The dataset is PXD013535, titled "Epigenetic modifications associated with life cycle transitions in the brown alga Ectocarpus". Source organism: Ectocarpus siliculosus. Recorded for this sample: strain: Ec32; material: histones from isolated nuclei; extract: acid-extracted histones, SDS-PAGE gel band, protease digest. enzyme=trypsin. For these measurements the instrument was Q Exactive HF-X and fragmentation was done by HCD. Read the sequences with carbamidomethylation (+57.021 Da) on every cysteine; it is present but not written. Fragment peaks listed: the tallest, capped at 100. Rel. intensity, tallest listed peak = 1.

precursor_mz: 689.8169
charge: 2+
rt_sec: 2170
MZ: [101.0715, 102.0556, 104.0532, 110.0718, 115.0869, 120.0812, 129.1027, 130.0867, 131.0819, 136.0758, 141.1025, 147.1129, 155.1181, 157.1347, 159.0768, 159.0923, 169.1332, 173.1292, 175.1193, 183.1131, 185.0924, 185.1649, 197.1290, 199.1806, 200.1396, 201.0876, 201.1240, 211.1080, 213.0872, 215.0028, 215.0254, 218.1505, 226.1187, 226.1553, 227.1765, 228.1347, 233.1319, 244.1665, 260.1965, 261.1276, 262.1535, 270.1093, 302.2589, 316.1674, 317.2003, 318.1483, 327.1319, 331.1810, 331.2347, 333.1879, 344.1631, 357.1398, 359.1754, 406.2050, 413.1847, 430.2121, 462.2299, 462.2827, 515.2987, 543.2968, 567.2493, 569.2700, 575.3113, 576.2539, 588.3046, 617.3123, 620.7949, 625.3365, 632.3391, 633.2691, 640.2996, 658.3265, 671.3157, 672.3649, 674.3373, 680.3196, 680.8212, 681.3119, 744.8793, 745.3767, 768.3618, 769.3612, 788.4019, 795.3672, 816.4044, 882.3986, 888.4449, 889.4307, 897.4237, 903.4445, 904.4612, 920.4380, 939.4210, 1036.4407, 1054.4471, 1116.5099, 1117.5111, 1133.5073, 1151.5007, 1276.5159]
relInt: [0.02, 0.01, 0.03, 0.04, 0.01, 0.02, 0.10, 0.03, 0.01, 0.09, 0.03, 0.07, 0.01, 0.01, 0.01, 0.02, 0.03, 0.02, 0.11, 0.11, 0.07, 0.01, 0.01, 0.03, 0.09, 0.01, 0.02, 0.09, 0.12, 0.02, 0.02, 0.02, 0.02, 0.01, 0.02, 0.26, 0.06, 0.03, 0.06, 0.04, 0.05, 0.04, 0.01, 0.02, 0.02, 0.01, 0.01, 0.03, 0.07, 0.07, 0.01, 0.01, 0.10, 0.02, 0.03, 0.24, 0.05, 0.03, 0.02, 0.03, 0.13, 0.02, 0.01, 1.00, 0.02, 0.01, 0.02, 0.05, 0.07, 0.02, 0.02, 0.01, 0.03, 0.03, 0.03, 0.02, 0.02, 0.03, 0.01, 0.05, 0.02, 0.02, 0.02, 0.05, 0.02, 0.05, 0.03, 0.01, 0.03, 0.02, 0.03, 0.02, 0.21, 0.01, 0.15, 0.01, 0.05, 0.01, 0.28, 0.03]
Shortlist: {"LNPDGSM[+31.9898]GLEASR": "very likely"}
Chemical formula: C54H91N17O23S
Theoretical neutral mass: 1377.6194 Da
Precursor mass error: -0.1 ppm
Matched intensity: 54%
Cleavages seen: 12 of 12
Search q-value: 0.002
Protein match: Voltage dependent anion channel (VDAC, D8LG27)
Position in protein: 119-131
Residues the ladder does not order: none
Peak assignments:
ion	m/z
immonium E	102.0556
immonium M	104.0532
internal AS-CO	131.0819
internal AS	159.0768
y1	175.1193
internal PD-CO	185.0924
a2	200.1396
internal EA	201.0876
b2-NH3	211.1080
internal PD	213.0872
b2	228.1347
y2	262.1535
internal PDG	270.1093
internal NPD	327.1319
y3	333.1879
internal PDGS	357.1398
y4	462.2299
y5	575.3113
y11++	576.2539
y6	632.3391
y12++	633.2691
y7	795.3672
y8	882.3986
y9	939.4210
y10-H2O	1036.4407
y10	1054.4471
y11	1151.5007